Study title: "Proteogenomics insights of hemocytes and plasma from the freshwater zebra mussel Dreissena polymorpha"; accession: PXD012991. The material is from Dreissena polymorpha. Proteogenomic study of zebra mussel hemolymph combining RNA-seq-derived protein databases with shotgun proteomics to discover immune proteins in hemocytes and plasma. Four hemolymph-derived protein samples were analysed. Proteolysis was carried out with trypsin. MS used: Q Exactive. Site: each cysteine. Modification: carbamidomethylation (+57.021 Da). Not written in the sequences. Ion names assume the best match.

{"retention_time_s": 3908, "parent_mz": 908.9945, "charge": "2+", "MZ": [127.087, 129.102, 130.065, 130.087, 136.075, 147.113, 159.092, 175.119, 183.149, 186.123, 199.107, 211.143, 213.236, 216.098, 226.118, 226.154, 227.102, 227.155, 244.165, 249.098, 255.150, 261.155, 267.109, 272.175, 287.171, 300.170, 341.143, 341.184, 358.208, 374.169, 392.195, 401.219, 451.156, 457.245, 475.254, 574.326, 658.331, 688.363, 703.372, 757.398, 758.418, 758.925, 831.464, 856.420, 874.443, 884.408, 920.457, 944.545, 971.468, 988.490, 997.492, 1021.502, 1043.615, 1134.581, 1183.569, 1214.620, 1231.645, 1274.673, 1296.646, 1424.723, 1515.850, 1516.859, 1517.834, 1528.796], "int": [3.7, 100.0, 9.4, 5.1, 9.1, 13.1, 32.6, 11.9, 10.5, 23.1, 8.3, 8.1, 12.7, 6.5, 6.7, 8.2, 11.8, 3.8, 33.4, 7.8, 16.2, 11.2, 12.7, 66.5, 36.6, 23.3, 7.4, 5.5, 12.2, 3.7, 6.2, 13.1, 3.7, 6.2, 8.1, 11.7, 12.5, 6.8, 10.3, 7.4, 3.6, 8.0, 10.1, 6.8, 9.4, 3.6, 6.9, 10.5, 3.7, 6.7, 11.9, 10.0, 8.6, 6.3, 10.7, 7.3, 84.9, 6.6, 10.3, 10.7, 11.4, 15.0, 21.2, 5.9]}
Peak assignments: 147.113 (y1 +K) | 244.165 (y2 +P) | 358.208 (y3 +N) | 658.331 (y5 +NW) | 757.398 (y6 +V) | 920.457 (y7 +Y) | 1021.502 (y8 +T) | 1231.645 (y10 +PL) | 300.170 (b2 +WI) | 401.219 (b3 +T) | 129.102 (y1-H2O) | 130.087 (y1-NH3) | 226.154 (y2-H2O) | 341.184 (y3-NH3) | 1214.620 (y10-NH3) | 272.175 (a2) | 183.149 (int(PL-CO)) | 186.123 (int(GK)) | 211.143 (int(PL)) | 287.171 (int(TGK)) | 475.254 (int(PLTY)) | 574.326 (int(PLTYV)) | 688.363 (int(PLTYVN)) | 136.075 (immonium Y) | 159.092 (immonium W)
Suggested sequence: WITGKPLTYVNWNPK (99%)
Mods: none
Chemical formula: C88H129N21O21
Calculated monoisotopic mass: 1815.9672 Da
Matched intensity: 62%
Bond coverage: 10 of 14
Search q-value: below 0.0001
Protein's organism: Dreissena polymorpha
Observed mass: 1815.974 Da